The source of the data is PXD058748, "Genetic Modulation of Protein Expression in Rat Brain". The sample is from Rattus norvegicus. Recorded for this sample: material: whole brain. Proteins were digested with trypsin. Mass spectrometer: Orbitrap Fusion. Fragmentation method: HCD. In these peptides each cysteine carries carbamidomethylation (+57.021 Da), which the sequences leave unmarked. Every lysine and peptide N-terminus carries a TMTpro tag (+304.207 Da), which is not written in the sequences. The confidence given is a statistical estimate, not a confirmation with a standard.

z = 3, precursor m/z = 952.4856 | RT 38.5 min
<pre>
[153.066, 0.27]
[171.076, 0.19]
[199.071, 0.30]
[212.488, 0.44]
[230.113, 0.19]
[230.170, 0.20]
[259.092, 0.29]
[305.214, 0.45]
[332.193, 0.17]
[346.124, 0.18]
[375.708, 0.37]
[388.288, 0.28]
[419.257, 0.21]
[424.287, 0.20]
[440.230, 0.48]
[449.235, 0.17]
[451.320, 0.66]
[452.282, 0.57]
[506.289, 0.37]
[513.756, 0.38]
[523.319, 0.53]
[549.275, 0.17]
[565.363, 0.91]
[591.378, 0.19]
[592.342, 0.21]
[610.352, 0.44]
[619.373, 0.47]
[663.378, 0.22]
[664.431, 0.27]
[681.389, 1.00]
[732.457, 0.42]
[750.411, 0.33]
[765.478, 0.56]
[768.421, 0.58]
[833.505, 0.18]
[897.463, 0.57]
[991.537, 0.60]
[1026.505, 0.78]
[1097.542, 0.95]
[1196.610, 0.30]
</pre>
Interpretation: FASASEEAVSTQTSM[Oxidation]QDTVNK (confidence 90%)
Molecular formula: C107[13C]14H197N27[15N]4O45S
Mass error: +6.9 ppm
Share of listed intensity explained: 67%
Backbone bonds with an ion: 13 of 20
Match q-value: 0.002
Observed mass: 2854.435 Da
Interpreted peaks: 451.320 = y1+; 565.363 = y2+; 664.431 = y3+; 765.478 = y4+; 452.282 = b1+; 523.319 = b2+; 610.352 = b3+; 681.389 = b4+; 768.421 = b5+; 897.463 = b6+; 1026.505 = b7+; 1097.542 = b8+; 1196.610 = b9+; 991.537 = y6-NH3+; 592.342 = b3-H2O+; 663.378 = b4-H2O+; 750.411 = b5-H2O+; 424.287 = a1+; 230.113 = internal TQ; 259.092 = internal EE; 346.124 = internal SEE; 305.214 = intact tag